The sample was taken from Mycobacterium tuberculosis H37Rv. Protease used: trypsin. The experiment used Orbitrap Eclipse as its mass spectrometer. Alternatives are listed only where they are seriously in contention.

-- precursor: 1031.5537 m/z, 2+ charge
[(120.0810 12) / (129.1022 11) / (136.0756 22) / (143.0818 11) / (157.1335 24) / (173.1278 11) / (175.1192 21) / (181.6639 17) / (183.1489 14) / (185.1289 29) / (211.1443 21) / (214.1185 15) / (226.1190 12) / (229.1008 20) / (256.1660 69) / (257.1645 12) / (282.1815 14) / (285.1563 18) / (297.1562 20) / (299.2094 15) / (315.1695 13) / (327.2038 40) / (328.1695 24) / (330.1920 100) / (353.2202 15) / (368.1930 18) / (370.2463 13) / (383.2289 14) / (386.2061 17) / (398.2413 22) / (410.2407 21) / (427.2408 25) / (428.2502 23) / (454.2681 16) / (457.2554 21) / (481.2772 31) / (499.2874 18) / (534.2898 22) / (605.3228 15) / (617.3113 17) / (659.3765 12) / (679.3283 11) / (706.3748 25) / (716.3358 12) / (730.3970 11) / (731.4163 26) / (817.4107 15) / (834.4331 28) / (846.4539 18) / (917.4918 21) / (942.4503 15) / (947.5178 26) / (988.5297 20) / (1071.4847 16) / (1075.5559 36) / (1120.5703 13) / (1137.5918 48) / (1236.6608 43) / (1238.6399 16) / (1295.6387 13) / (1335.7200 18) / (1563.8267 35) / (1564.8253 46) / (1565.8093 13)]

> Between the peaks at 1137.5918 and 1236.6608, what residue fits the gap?
The separation is 99.0690, consistent with valine (V) at residue mass 99.0684.

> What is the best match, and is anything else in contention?
1) ALAAATPMVVW(+3.99)LQTASTQAK (confidence 90%)

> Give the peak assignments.
129.1022 -> y(1)-H2O; 157.1335 -> a(2); 185.1289 -> b(2); 214.1185 -> int(AAA); 256.1660 -> b(3); 299.2094 -> a(4); 315.1695 -> int(AAAT); 327.2038 -> b(4); 328.1695 -> int(PMV); 370.2463 -> a(5); 398.2413 -> b(5); 427.2408 -> int(PMVV); 481.2772 -> b(6)-H2O; 499.2874 -> b(6); 534.2898 -> y(5); 605.3228 -> y(6); 617.3113 -> int(PMVVW(+3.99)); 706.3748 -> y(7); 730.3970 -> int(PMVVW(+3.99)L); 817.4107 -> y(8)-NH3; 834.4331 -> y(8); 947.5178 -> y(9); 1120.5703 -> y(10)-NH3; 1137.5918 -> y(10); 1236.6608 -> y(11); 1335.7200 -> y(12); 1563.8267 -> y(14); 1564.8253 -> y(14) isotope

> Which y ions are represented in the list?
y5, y6, y7, y8, y9, y10, y11, y12 and y14.

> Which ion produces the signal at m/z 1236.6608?
m/z 1236.6608 is labelled y(11), which refers to the last 11 residues (VWLQTASTQAK), charge 1+.

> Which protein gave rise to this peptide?
PPE family immunomodulator PPE68 (PPE68, P9WHW9), residues 64 to 83.

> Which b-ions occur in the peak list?
b2, b3, b4, b5 and b6.